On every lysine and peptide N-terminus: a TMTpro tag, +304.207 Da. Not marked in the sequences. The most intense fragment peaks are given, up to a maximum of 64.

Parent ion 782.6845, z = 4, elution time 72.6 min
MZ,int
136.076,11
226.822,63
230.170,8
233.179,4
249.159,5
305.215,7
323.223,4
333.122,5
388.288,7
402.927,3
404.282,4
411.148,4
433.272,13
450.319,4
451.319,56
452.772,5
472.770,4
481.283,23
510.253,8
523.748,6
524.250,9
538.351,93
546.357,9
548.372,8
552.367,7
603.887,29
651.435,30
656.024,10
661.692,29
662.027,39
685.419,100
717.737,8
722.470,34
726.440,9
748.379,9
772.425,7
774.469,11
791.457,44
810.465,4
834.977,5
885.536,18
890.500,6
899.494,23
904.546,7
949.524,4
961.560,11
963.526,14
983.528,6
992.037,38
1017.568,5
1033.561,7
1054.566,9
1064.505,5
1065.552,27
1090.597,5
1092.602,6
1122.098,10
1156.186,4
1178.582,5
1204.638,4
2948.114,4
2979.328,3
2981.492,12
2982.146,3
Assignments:
451.32 y(1)
538.35 y(2)
651.44 y(3)
722.47 y(4)
885.54 y(5)
433.27 b(1)
546.36 b(2)
774.47 b(4)
603.89 b(5)^2
685.42 b(6)^2
791.46 b(8)^2
834.98 b(9)^2
899.49 b(10)^2
963.53 b(11)^2
992.04 b(12)^2
1065.55 b(13)^2
1122.10 b(14)^2
983.53 b(12)-NH3^2
333.12 internal QGM(ox)
136.08 immonium Y
305.22 cleaved tag
Sequence: QLLDKYPDSEQGM(ox)IYAISK - 0.99
Explained intensity: 60%
Protein: 2-succinyl-5-enolpyruvyl-6-hydroxy-3-cyclohexene-1-carboxylate synthase (menD, Q6MHQ6)
Location: 340-358
Protein's organism: Bdellovibrio bacteriovorus

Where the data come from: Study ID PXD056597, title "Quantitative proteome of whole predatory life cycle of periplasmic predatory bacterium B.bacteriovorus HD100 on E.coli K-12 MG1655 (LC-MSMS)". Sampled organism(s): Bdellovibrio bacteriovorus HD100. The sample: strain: HD100 and K-12 MG1655; material: cell pellet; genotype: wild type; medium: Ca/HEPES buffer. Peptides were produced with trypsin as the protease. Mass spectrometer: Orbitrap Fusion Lumos.